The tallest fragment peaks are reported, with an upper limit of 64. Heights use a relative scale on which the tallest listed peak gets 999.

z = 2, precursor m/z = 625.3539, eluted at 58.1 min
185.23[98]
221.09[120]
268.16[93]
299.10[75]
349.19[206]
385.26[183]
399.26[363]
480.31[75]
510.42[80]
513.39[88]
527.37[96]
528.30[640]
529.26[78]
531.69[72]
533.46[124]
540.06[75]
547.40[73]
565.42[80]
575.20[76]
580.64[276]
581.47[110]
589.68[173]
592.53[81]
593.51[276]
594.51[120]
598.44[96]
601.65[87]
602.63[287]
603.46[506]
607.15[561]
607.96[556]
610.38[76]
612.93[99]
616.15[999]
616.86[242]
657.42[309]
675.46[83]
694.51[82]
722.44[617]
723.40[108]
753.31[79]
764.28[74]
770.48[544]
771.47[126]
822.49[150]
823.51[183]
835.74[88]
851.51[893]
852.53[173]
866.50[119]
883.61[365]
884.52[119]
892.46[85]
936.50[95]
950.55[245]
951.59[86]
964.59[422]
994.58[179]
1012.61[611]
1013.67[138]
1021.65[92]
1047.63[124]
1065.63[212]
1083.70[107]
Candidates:
  AR(+10.01)EIIEEITR(+10.01), probability 0.99
Mods: a heavy SILAC label on R2 and a heavy SILAC label on R10
Calculated mass: 1248.6941 Da
Intensity explained: 62%
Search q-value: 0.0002
Protein: Polyribonucleotide nucleotidyltransferase (pnp, A6QGH3)
Protein positions: 612-621
Measured neutral mass: 1248.693 Da
Fragment assignments: 185.23 (y_1+), 221.09 (b_2-NH3+), 349.19 (b_3-H2O+), 399.26 (y_3+), 480.31 (b_4+), 528.30 (y_4+), 529.26 (y_4+ M+1), 533.46 (b_9++), 565.42 (a_5+), 593.51 (b_5+), 594.51 (b_5+ M+1), 616.15 (precursor-H2O++), 657.42 (y_5+), 694.51 (a_6+), 722.44 (b_6+), 723.40 (b_6+ M+1), 753.31 (y_6-NH3+), 770.48 (y_6+), 771.47 (y_6+ M+1), 823.51 (a_7+), 851.51 (b_7+), 852.53 (b_7+ M+1), 866.50 (y_7-NH3+), 883.61 (y_7+), 884.52 (y_7+ M+1), 964.59 (b_8+), 994.58 (y_8-H2O+), 1012.61 (y_8+), 1013.67 (y_8+ M+1), 1047.63 (b_9-H2O+), 1065.63 (b_9+)

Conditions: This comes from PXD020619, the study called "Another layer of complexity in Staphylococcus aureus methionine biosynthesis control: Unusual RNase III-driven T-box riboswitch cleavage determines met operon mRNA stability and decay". In terms of species, the sample is from Staphylococcus aureus subsp. aureus str. Newman. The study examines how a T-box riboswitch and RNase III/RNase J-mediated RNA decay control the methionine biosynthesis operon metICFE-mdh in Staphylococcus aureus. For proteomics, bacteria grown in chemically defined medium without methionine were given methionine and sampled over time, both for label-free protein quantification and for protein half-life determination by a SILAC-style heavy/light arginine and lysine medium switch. Digestion of the proteins employed trypsin. Fragmentation type: CID. Fragment masses are of low resolution, good to about 0.5 m/z.